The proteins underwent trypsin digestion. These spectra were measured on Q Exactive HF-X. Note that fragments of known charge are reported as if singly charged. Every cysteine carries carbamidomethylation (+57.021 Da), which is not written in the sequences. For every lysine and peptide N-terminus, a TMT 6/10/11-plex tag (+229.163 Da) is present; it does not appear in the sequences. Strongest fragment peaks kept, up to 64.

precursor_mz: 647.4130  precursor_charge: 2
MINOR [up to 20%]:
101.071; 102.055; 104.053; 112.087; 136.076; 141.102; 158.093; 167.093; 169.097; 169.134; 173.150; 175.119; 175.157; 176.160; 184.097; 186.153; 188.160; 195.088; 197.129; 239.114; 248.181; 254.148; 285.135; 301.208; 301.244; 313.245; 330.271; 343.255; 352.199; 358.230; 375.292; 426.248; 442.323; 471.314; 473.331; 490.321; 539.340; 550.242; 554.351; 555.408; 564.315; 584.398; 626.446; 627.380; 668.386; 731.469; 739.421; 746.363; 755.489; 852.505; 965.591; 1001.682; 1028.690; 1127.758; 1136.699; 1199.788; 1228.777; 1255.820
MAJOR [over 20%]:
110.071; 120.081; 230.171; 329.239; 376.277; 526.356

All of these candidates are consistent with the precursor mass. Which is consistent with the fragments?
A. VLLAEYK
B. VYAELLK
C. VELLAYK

It is A, VLLAEYK. Matches (b and y ions) = 11 for A, 3 for B and 5 for C.

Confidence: secure, 99%
Peak identities: {"376.28": "y1", "539.34": "y2", "668.39": "y3", "739.42": "y4", "852.51": "y5", "965.59": "y6", "329.24": "b1", "442.32": "b2", "555.41": "b3", "626.45": "b4", "755.49": "b5", "301.24": "a1", "102.06": "imm(E)", "136.08": "imm(Y)", "230.17": "whole tag"}